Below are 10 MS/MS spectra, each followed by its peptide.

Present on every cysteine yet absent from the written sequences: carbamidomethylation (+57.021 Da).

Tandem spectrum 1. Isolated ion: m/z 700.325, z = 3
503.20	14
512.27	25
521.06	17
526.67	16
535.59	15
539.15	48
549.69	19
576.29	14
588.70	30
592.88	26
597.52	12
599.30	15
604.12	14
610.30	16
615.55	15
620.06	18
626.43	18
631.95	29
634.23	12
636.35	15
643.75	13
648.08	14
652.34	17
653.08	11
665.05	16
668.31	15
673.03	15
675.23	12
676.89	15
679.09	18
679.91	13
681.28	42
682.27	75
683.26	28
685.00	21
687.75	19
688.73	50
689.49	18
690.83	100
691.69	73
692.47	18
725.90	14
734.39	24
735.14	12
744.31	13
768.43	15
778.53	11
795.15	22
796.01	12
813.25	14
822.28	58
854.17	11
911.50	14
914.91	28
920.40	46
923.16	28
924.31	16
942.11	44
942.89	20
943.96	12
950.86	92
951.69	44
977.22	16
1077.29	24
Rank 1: VVGSISDEQNM[Oxidation]QYENEIK 0.99
Intensity explained: 26%
Peak identities: 503.20 [y_4], 588.70 [b_11^2], 592.88 [y_9^2], 631.95 [y_5], 734.39 [b_13^2], 778.53 [y_12^2], 795.15 [y_6], 796.01 [y_6 M+1], 822.28 [y_13^2], 920.40 [b_16^2], 923.16 [y_7], 924.31 [y_7 M+1], 950.86 [y_16^2]

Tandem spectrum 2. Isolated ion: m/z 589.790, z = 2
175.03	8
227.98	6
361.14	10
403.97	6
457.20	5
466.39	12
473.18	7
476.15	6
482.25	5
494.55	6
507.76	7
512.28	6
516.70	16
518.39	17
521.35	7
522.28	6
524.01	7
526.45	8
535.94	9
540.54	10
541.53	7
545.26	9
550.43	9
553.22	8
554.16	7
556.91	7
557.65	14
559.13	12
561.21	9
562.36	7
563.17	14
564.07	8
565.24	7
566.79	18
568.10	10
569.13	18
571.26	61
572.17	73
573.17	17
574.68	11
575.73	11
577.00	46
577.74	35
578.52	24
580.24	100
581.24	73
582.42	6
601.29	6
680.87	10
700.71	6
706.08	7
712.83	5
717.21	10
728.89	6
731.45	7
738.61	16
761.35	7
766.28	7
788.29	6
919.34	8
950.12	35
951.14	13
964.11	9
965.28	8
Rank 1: VDDTM[Oxidation]NLGGIK 0.90
Intensity explained: 4%
Peak identities: 540.54 [y_10^2], 601.29 [y_6], 731.45 [y_7-NH3], 788.29 [b_7-NH3], 919.34 [b_9]

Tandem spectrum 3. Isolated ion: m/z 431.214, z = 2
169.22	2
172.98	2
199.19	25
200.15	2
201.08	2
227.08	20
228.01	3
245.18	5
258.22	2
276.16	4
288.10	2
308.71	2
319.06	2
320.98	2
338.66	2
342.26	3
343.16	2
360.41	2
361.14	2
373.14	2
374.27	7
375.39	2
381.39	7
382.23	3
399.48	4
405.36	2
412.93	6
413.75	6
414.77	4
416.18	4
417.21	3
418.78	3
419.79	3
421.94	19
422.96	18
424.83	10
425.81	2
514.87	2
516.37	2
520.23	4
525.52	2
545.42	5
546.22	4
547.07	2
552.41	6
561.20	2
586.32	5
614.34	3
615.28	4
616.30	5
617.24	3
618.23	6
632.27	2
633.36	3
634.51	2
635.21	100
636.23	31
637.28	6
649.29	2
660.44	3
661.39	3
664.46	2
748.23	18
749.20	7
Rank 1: LLDDEEK 0.98
Intensity explained: 57%
Peak identities: 199.19 [a_2], 227.08 [b_2], 276.16 [y_2], 342.26 [b_3], 421.94 [parent-H2O^2], 520.23 [y_4], 586.32 [b_5], 618.23 [y_5-NH3], 635.21 [y_5], 636.23 [y_5 M+1], 748.23 [y_6], 749.20 [y_6 M+1]

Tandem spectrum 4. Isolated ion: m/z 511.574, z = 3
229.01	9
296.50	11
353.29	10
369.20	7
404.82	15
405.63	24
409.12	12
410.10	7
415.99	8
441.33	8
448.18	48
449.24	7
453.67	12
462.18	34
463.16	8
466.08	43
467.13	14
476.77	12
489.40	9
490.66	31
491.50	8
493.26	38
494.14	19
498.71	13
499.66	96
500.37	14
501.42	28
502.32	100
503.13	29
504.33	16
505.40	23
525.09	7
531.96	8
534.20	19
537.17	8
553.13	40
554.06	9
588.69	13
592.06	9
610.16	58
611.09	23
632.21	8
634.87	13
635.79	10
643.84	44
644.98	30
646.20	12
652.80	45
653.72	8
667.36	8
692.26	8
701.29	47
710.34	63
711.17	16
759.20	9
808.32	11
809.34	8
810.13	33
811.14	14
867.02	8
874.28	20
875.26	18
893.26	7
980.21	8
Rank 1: IDQNHSDLGSGSFR 0.99
Intensity explained: 37%
Peak identities: 229.01 [b_2], 405.63 [b_7^2], 409.12 [y_3], 462.18 [b_8^2], 466.08 [y_4], 467.13 [y_4 M+1], 490.66 [b_9^2], 525.09 [b_10-H2O^2], 531.96 [y_10^2], 534.20 [b_10^2], 553.13 [y_5], 554.06 [y_5 M+1], 588.69 [y_11^2], 610.16 [y_6], 611.09 [y_6 M+1], 652.80 [y_12^2], 710.34 [y_13^2], 810.13 [b_7], 811.14 [b_7 M+1], 980.21 [b_9]

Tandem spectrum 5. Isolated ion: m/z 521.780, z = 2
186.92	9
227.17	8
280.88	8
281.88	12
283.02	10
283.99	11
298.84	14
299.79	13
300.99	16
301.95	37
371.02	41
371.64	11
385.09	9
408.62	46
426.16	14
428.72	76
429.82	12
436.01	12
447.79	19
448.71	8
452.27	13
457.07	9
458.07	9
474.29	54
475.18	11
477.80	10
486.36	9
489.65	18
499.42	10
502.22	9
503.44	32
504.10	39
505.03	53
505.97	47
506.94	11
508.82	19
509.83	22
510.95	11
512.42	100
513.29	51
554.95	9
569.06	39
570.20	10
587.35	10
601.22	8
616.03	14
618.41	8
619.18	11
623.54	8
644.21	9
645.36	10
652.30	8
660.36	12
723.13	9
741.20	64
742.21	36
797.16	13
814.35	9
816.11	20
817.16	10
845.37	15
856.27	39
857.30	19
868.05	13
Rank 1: GEDPGISLVR 0.99
Intensity explained: 43%
Peak identities: 186.92 [b_2], 283.99 [b_3-H2O], 301.95 [b_3], 371.02 [y_7^2 or a_4], 428.72 [y_8^2], 457.07 [y_4-NH3], 474.29 [y_4], 475.18 [y_4 M+1], 512.42 [parent-H2O^2], 569.06 [b_6], 570.20 [b_6 M+1], 587.35 [y_5], 644.21 [y_6], 741.20 [y_7], 742.21 [y_7 M+1], 856.27 [y_8], 857.30 [y_8 M+1]

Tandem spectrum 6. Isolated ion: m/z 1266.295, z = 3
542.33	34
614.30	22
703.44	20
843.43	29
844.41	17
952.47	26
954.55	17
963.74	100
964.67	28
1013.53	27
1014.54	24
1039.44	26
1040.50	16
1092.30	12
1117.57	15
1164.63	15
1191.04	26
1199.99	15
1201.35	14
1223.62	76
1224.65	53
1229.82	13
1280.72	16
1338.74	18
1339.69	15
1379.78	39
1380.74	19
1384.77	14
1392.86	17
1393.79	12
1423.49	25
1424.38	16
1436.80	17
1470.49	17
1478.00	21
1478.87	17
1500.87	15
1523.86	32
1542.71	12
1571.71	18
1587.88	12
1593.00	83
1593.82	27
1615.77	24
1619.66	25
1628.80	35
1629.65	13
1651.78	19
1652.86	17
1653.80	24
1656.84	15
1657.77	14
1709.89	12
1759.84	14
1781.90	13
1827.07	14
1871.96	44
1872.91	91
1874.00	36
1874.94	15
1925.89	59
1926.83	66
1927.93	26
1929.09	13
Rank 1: KGEWLPGLASPSYLDGSLPGDNGFDPLGLGEDPANLK 0.90
Intensity explained: 46%
Peak identities: 542.33 [y_5], 614.30 [b_5], 843.43 [y_8], 844.41 [y_8 M+1], 952.47 [b_9], 954.55 [y_19-H2O^2], 963.74 [y_19^2], 1013.53 [y_10], 1039.44 [b_10], 1040.50 [b_10 M+1], 1092.30 [y_22^2], 1223.62 [y_12 or b_12], 1338.74 [y_13], 1339.69 [y_13 M+1], 1379.78 [y_27^2], 1392.86 [b_27^2], 1423.49 [y_28^2], 1478.00 [b_29^2], 1542.71 [y_15], 1653.80 [b_16-H2O], 1656.84 [y_16], 1657.77 [y_16 M+1], 1871.96 [b_18], 1925.89 [y_19], 1926.83 [y_19 M+1]

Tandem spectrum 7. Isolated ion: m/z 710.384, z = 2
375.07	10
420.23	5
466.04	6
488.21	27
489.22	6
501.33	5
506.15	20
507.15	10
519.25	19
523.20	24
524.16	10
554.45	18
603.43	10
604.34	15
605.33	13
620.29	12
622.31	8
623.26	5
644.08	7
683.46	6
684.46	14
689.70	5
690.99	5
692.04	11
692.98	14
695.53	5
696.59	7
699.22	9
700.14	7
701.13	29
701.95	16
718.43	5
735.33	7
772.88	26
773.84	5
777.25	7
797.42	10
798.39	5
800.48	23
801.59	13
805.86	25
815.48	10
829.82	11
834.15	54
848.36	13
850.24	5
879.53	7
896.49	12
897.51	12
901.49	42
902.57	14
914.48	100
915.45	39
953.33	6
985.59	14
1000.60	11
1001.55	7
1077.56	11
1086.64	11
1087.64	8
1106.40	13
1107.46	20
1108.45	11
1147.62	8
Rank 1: GYITAPVLGQGSTR 0.99
Intensity explained: 38%
Peak identities: 420.23 [y_4], 488.21 [b_5-H2O], 489.22 [b_5-H2O M+1], 506.15 [b_5], 603.43 [b_6], 684.46 [b_7-H2O], 718.43 [y_7], 797.42 [b_8-H2O], 798.39 [b_8-H2O M+1], 800.48 [y_8-NH3], 801.59 [y_8-NH3 M+1], 815.48 [b_8], 896.49 [y_9-H2O], 914.48 [y_9], 915.45 [y_9 M+1], 985.59 [y_10], 1000.60 [b_10], 1001.55 [b_10 M+1], 1086.64 [y_11], 1087.64 [y_11 M+1]

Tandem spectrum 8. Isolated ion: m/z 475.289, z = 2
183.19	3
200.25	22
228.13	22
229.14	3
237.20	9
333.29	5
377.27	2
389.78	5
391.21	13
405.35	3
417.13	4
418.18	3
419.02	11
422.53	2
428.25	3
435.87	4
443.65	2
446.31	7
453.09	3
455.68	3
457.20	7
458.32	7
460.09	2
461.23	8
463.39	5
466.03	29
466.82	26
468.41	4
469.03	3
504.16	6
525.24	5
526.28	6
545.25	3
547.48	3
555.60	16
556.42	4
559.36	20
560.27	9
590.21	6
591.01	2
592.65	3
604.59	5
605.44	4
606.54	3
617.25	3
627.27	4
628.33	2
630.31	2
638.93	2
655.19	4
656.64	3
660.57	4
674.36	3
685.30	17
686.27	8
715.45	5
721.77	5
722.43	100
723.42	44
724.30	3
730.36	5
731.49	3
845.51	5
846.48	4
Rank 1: NLYLISVK 0.99
Intensity explained: 50%
Peak identities: 200.25 [a_2], 228.13 [b_2], 333.29 [y_3], 391.21 [b_3], 428.25 [y_4-H2O], 446.31 [y_4], 466.03 [parent-H2O^2], 559.36 [y_5], 560.27 [y_5 M+1], 722.43 [y_6], 723.42 [y_6 M+1]

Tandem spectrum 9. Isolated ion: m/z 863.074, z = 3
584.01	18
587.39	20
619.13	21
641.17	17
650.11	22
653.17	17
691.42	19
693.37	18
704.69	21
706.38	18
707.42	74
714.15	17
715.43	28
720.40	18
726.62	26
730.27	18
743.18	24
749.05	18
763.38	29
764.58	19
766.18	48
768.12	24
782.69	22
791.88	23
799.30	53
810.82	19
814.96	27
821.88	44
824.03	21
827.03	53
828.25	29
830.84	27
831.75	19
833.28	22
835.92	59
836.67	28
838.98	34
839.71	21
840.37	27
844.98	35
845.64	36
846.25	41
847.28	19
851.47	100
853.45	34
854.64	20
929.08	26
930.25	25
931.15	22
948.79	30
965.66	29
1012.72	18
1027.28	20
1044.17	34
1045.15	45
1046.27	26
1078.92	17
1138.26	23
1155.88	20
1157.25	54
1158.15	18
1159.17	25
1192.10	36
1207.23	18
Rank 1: QFGTEQGKPETQVIDYM[Oxidation]TQQSR 0.90
Intensity explained: 15%
Peak identities: 619.13 [y_5], 743.18 [y_12^2], 766.18 [y_6], 929.08 [y_7], 948.79 [y_16^2], 1012.72 [y_17^2], 1044.17 [y_8], 1157.25 [y_9], 1158.15 [y_9 M+1]

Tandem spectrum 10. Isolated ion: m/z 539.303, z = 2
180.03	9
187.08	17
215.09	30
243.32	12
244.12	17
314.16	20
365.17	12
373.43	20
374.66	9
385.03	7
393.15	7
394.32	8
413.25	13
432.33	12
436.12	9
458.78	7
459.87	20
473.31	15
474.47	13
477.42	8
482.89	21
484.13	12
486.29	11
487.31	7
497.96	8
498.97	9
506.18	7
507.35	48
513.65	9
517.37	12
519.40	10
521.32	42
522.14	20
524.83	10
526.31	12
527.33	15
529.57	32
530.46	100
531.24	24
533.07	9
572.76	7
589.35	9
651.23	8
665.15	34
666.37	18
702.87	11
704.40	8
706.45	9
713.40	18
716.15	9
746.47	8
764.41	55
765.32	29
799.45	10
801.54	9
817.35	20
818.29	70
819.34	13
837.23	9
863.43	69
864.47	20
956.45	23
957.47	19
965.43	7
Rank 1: TLVVQTAAM[Oxidation]K 0.99
Intensity explained: 37%
Peak identities: 187.08 [a_2], 215.09 [b_2], 314.16 [b_3], 365.17 [y_3], 413.25 [b_4], 432.33 [y_8^2], 436.12 [y_4], 530.46 [parent-H2O^2], 665.15 [y_6], 713.40 [b_7], 764.41 [y_7], 765.32 [y_7 M+1], 863.43 [y_8], 864.47 [y_8 M+1]

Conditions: The sample was taken from Ceratopteris richardii. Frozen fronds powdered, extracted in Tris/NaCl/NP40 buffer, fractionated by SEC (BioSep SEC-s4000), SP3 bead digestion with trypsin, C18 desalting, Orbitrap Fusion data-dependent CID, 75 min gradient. Cleaved with trypsin. MS instrument: Orbitrap Fusion. Fragment masses are of low resolution, good to about 0.5 m/z.